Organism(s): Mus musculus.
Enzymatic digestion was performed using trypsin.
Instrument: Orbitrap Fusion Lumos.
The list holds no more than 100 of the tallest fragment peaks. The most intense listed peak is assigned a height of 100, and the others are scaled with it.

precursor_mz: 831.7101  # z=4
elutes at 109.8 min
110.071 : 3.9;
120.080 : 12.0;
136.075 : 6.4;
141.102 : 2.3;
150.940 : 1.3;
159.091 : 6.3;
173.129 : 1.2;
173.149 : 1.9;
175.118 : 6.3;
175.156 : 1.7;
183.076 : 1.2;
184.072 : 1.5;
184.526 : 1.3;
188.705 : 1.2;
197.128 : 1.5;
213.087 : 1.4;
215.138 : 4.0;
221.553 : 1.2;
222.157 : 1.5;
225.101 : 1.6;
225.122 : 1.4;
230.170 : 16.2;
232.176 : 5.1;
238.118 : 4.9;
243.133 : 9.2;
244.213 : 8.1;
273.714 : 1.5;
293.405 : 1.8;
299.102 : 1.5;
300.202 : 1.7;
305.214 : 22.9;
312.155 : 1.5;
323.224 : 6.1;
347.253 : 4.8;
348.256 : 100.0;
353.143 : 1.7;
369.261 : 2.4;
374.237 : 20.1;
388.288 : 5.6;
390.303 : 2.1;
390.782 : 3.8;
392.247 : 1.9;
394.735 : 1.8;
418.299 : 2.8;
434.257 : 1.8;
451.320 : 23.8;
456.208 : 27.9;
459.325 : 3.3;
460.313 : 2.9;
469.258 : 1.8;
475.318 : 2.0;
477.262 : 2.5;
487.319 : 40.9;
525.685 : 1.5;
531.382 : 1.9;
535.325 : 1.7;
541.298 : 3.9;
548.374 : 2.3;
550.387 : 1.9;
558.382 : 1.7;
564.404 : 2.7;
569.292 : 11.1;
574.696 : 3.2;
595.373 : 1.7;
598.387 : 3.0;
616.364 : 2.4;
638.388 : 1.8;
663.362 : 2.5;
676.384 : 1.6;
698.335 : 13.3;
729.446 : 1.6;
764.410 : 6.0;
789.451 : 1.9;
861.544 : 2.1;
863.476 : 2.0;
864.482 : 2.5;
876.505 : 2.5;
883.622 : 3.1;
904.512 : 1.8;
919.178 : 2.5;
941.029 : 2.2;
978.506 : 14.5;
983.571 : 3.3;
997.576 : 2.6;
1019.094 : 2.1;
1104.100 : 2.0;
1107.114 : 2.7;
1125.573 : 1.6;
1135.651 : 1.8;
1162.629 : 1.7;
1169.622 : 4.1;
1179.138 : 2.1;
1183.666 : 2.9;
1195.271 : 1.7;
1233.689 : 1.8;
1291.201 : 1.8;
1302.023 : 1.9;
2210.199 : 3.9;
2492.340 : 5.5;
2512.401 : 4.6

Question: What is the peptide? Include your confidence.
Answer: [TMTpro]-C[Trioxidation]LELFSELAEDK[TMTpro]ENYK[TMTpro]K[TMTpro]
Certainty: 0.90

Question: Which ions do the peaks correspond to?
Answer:
- b1, 456.21
- y1, 451.32
- whole tag, 305.21
- b3, 698.34
- immonium F, 120.08
- b2, 569.29
- immonium Y, 136.08
- a2, 541.30
- y8²⁺, 983.57
- y6³⁺, 574.70
- y2, 883.62
- y12²⁺, 1183.67
- y15³⁺, 919.18
- y6²⁺, 861.54
- y9²⁺, 1019.09
- y12³⁺, 789.45

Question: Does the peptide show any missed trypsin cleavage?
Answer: 2, after K12 and K16.